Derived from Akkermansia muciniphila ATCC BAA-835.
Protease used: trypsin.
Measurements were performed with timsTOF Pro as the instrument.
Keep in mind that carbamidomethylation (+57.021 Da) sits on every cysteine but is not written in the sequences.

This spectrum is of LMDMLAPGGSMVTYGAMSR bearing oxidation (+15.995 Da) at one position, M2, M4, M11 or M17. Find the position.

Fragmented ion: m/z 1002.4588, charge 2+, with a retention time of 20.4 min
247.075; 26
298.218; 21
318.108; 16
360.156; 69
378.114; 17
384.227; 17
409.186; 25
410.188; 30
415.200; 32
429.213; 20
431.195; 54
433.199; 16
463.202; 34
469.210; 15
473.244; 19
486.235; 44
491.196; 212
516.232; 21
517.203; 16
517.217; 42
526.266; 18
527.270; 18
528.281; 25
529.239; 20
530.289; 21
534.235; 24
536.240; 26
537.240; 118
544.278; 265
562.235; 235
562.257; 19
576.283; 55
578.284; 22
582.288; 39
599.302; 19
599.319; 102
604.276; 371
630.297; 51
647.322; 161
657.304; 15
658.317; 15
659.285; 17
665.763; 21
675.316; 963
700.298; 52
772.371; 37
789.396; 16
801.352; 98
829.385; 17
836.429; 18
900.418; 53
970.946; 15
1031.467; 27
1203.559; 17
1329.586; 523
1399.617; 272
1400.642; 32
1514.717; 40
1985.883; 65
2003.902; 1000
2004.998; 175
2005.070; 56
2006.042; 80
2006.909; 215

Agreement with y5+ at 537.240, y7+ at 801.352 and y8+ at 900.418 is found for M17 but not for M11. Ion evidence (b5+ at 604.276, b6+ at 675.316 and y13+ at 1329.586) fits M17, not M4. b5+ at 604.276, b6+ at 675.316 and y13+ at 1329.586 will fit M17 but will not fit M2. The site of modification is M17; the peptide is LMDMLAPGGSMVTYGAM(+15.99)SR.

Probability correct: 0.99
Peaks accounted for: 247.075 [int. MD]; 360.156 [b3+]; 378.114 [int. MDM]; 409.186 [y3+]; 431.195 [int. DMLA]; 463.202 [y4-NH3+]; 473.244 [y5-CH4SO+]; 491.196 [b4+]; 516.232 [y9++]; 529.239 [int. PGGSMV]; 537.240 [y5+]; 576.283 [a5+]; 604.276 [b5+]; 647.322 [a6+]; 657.304 [b6-H2O+]; 675.316 [b6+]; 700.298 [y6+]; 772.371 [b7+]; 801.352 [y7+]; 829.385 [b8+]; 900.418 [y8+]; 1031.467 [y9+]; 1203.559 [b12+]; 1329.586 [y13+]; 1400.642 [y14+]; 2003.902 [precursor+]